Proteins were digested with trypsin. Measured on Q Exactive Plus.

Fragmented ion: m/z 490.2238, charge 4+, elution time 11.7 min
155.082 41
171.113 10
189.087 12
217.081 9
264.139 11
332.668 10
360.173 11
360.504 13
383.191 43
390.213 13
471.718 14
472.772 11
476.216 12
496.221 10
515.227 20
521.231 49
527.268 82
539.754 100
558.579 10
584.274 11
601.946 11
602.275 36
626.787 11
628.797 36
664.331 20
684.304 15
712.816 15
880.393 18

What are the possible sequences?
1. GPLEHGDSSPTDTHHQSR, probability 0.99

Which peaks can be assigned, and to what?
- 539.754: b11++
- 527.268: y4
- 521.231: y14+++
- 383.191: y6++
- 155.082: b2
- 664.331: y5
- 880.393: b9
- 684.304: y12++
- 712.816: y13++
- 360.504: y9+++ iso1
- 390.213: y3
- 189.087: internal-TD-CO
- 264.139: y4++
- 626.787: y11++
- 360.173: y9+++
- 601.946: y16+++
- 332.668: y5++
- 217.081: internal-TD

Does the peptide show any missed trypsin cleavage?
Zero missed sites.